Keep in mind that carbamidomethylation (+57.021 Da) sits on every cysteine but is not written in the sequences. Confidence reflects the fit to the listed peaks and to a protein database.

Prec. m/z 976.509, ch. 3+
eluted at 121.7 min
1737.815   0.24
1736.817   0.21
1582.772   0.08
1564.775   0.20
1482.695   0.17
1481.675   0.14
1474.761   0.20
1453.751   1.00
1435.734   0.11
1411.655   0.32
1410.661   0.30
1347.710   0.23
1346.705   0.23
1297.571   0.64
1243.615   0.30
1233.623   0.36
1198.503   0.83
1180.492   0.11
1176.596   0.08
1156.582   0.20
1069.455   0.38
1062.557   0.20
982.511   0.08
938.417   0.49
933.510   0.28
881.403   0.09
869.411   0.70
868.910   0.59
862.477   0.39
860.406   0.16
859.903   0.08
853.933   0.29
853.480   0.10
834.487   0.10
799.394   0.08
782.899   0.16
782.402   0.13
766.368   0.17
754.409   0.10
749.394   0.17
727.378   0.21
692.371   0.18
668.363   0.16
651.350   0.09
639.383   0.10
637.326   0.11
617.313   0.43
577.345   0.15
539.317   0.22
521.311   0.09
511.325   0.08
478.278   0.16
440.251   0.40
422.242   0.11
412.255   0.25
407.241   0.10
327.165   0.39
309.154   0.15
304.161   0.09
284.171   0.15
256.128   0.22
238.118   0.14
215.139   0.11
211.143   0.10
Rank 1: AVVHAVDGIAENGIQPLSSSEVDELIHK (confidence 0.99)
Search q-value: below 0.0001
Peaks accounted for: 1453.751 [y13]; 617.313 [b13^2]; 862.477 [b9]; 1233.623 [b13]; 1243.615 [y11]; 933.510 [b10]; 1347.710 [b14 13C]; 1346.705 [b14]; 727.378 [y13^2]; 1062.557 [b11]; 1156.582 [y10]; 1564.775 [y14-NH3]; 1474.761 [b15]; 692.371 [b7]; 749.394 [b8]; 478.278 [b5]; 782.899 [y14-NH3^2]; 284.171 [y2]; 577.345 [b6]; 782.402 [y14-H2O^2]; 1435.734 [y13-H2O]; 407.241 [b4]; 639.383 [y5]; 853.480 [y7]; 754.409 [y6]; 834.487 [a9]; 1176.596 [b12]; 982.511 [y8]
Likely co-fragmented peptide: TIPGTALVEMGDEYAVER (2+), giving 215.139 [b2]; 304.161 [y2]; 637.326 [y5]; 766.368 [y6]; 881.403 [y7]; 938.417 [y8]; 1069.455 [y9]; 1198.503 [y10]; 1297.571 [y11]; 1410.661 [y12]; 1736.817 [y16]

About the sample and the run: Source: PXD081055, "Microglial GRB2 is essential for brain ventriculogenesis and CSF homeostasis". The sample material stems from Mus musculus. Recorded for this sample: material: whole brain; genotype: wild type (Grb2 fl/fl control). The proteins were cleaved with trypsin. Instrument: Q Exactive Plus, HCD.